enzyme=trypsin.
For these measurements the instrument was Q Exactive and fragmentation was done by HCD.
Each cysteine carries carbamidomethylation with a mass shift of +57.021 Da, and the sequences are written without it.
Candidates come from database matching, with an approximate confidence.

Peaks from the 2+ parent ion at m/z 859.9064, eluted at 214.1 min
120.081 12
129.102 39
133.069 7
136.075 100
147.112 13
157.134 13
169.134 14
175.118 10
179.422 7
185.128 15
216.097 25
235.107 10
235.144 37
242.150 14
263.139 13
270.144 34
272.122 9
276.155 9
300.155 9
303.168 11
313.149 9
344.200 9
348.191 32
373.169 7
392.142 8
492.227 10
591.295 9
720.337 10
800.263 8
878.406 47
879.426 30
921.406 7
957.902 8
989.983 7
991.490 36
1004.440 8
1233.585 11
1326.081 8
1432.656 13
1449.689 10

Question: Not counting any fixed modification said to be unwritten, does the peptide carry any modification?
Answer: Yes, as follows: acetylation on the N-terminus.

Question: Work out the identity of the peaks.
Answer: 147.112 (y1); 276.155 (y2); 492.227 (y4); 591.295 (y5); 720.337 (y6); 878.406 (y8); 991.490 (y9); 1233.585 (y11); 270.144 (b3); 129.102 (y1-H2O); 373.169 (y3-H2O); 242.150 (a3); 272.122 (int. GVD); 300.155 (int. AEV)

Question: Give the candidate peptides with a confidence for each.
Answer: (ac)-AGVDTNQISAEVTDEK - confident

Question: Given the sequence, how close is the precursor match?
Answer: Using the theoretical m/z of 859.9076, one obtains an error of -1.4 ppm.

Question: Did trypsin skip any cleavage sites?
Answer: Zero.

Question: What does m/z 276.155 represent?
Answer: The peak at m/z 276.155 comes from y2, that is, the last 2 residues (EK), charge 1+.